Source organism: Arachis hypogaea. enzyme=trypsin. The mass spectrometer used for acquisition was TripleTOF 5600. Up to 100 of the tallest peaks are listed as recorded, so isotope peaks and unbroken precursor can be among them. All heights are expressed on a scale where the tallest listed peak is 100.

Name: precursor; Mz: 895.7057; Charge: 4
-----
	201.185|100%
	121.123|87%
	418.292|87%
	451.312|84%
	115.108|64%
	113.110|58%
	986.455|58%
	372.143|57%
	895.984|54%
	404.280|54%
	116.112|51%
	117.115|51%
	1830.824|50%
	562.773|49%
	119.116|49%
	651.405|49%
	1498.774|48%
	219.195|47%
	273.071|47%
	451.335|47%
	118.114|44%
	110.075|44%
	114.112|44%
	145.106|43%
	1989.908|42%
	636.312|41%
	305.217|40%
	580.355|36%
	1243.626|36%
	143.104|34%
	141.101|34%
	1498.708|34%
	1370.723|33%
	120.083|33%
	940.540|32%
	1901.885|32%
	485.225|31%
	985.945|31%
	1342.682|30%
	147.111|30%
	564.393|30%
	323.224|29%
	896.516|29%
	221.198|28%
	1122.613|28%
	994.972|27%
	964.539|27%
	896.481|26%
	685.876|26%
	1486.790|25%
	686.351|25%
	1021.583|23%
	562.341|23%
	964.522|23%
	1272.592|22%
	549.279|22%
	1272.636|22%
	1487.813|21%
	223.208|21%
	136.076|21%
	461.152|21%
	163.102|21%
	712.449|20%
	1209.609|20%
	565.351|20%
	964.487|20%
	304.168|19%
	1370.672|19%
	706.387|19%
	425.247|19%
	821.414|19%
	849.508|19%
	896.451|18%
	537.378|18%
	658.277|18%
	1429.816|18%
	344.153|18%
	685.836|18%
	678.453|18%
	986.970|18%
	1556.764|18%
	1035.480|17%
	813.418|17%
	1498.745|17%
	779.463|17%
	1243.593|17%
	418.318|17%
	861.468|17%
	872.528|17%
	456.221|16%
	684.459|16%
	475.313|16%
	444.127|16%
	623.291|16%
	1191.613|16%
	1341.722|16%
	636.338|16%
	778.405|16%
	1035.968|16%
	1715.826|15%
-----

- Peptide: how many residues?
  Number of residues: 27.

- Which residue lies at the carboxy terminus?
  Residue: lysine (K).

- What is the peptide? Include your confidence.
  (itraq8)-LFFHDC(cam)FVQGC(cam)DASVLVASTGANQAEK(itraq8)
Confidence: secure
Other possibilities: nothing close

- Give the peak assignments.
  * 113.11 = reporter ion
* 114.11 = reporter ion
* 115.11 = reporter ion
* 116.11 = reporter ion
* 117.12 = reporter ion
* 118.11 = reporter ion
* 119.12 = reporter ion
* 121.12 = reporter ion
* 418.29 = b1
* 425.25 = b4 2+
* 451.31 = y1
* 537.38 = a2
* 562.34 = y2-H2O
* 562.77 = b6 2+
* 580.36 = y2
* 636.31 = b7 2+
* 651.41 = y3
* 685.84 = b8 2+
* 779.46 = y4
* 849.51 = b4
* 964.52 = b5
* 964.54 = y6
* 985.95 = b14-H2O 2+
* 986.46 = b14-NH3 2+
* 1035.48 = b15-H2O 2+
* 1035.97 = b15-NH3 2+
* 1122.61 = y8
* 1191.61 = y9-H2O
* 1370.67 = b8
* 1498.75 = b9
* 1715.83 = b11
* 1830.82 = b12
* 1901.89 = b13

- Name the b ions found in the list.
  b1, b4, b5, b6, b7, b8, b9, b11, b12 and b13.

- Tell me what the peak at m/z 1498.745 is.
  Assignment for m/z 1498.745: b9, i.e. the first 9 residues (LFFHDCFVQ), charge 1+.

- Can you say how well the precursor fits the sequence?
  A theoretical m/z of 895.7010 puts the error at +5.3 ppm.